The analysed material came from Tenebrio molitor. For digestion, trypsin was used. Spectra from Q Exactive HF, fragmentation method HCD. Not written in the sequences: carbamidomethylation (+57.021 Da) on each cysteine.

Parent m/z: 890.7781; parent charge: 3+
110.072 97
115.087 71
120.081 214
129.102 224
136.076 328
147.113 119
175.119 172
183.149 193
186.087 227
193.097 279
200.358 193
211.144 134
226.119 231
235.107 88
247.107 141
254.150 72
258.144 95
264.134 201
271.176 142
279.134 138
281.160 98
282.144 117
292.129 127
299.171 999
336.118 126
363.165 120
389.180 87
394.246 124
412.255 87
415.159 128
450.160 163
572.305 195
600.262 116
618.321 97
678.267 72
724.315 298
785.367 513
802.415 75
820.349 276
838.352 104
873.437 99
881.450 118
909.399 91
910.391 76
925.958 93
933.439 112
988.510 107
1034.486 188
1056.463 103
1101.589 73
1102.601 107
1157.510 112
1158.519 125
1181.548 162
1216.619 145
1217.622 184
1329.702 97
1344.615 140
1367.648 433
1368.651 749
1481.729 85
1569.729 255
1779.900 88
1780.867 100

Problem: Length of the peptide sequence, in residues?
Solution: The peptide has 23 residues.

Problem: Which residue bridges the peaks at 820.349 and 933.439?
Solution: The spacing comes out at 113.090. That corresponds to leucine or isoleucine (L/I), residue mass 113.084.

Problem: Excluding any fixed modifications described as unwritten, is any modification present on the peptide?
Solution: No reportable modification.

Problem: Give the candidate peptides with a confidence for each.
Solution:
- QYASLTGVAPLPQYFTLGYHQCR, confident, 99%

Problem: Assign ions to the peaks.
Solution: 110.072: immonium H; 120.081: immonium F; 136.076: immonium Y; 175.119: y1; 258.144: int(TGV); 264.134: a2; 292.129: b2; 363.165: b3; 389.180: int(PQY); 600.262: y4; 785.367: y12 2+; 802.415: b8-H2O; 820.349: y6; 873.437: b9-H2O; 925.958: y15 2+; 933.439: y7; 988.510: b10; 1034.486: y8; 1101.589: b11; 1181.548: y9; 1344.615: y10; 1569.729: y12
Probable second peptide in the scan: QGLLPLTFANPSDYDK/2 at m/z 889.95, with 147.113: y1; 186.087: b2; 299.171: b3; 412.255: b4; 724.315: y6; 838.352: y7; 909.399: y8; 1056.463: y9; 1157.510: y10; 1367.648: y12